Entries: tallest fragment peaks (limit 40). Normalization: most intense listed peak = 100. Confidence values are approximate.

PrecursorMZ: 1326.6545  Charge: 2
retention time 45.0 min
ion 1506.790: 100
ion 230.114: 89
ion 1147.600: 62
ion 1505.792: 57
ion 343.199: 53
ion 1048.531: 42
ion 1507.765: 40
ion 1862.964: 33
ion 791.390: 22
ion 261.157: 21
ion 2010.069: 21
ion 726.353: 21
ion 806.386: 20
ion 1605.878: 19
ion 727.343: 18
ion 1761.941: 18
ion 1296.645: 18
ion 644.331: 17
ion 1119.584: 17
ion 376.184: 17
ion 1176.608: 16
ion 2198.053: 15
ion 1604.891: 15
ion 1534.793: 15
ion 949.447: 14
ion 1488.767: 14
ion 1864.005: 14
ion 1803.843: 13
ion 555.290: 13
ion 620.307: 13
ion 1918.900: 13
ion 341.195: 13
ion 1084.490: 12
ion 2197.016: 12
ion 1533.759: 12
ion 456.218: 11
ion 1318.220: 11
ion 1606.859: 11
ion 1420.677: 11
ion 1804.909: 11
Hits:
1) TQIIDYDGNVIEDLKEWMIDNK: 99%
Formula: C117H182N28O40S; Calculated monoisotopic mass: 2651.2789 Da; Error: +5.9 ppm; Bonds covered: 11 of 21; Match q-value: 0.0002
Ion assignments: 261.16 = y2; 376.18 = y3; 620.31 = y5; 806.39 = y6; 1176.61 = y9; 1420.68 = y11; 1533.76 = y12; 1918.90 = y16; 2197.02 = y18; 230.11 = b2; 343.20 = b3

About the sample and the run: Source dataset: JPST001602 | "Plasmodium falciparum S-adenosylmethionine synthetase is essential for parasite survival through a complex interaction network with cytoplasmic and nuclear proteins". Sample conditions: organism: Plasmodium falciparum; strain: NF54; extract: streptavidin pull-down of biotinylated proteins; method: nanoLC-MS/MS Orbitrap Exploris 480 DDA positive mode. Peptides were generated by digestion with trypsin. Acquired with HCD fragmentation.